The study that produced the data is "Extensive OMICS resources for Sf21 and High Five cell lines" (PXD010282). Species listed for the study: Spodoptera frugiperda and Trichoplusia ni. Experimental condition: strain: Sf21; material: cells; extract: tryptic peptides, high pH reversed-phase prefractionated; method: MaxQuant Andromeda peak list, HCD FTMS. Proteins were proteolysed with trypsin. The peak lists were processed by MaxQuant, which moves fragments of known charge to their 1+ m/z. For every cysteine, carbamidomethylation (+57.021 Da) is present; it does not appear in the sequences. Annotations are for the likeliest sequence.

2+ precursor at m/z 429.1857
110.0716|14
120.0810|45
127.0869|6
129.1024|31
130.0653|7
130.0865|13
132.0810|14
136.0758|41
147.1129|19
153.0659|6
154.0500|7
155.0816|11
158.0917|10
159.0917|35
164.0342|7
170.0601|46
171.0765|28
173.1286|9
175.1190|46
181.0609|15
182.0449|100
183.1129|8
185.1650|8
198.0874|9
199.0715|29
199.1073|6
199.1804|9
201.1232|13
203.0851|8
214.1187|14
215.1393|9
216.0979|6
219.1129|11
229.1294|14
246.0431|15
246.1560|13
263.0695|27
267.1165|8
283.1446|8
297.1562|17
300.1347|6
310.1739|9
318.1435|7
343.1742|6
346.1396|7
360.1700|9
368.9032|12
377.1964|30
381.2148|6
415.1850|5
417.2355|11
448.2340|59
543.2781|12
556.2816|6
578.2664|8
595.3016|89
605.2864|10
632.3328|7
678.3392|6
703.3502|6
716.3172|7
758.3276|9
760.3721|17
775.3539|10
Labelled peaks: y1 (175.1190), y2 (246.1560), y3 (377.1964), y4 (448.2340), y5 (595.3016), b2 (263.0695), y1-NH3 (158.0917), y2-NH3 (229.1294), y3-NH3 (360.1700), y6-CH4SO (678.3392), b2-CH4SO (199.0715), b3-CH4SO (346.1396), imm(F) (120.0810)
Candidate peptides:
1. DM(ox)FAMAR 0.99
Modified residues: oxidation on M2
Elemental formula: C35H56N10O11S2
Mass error: -0.3 ppm
Share of listed intensity explained: 35%
Cleavages seen: 5 of 6
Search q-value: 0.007
Protein match: AFG3-like protein 2 (LOC118277864, A0A2H1WV73)
Residues: 364-370
Organism: Spodoptera frugiperda
Stretches of unproven order: D1-M2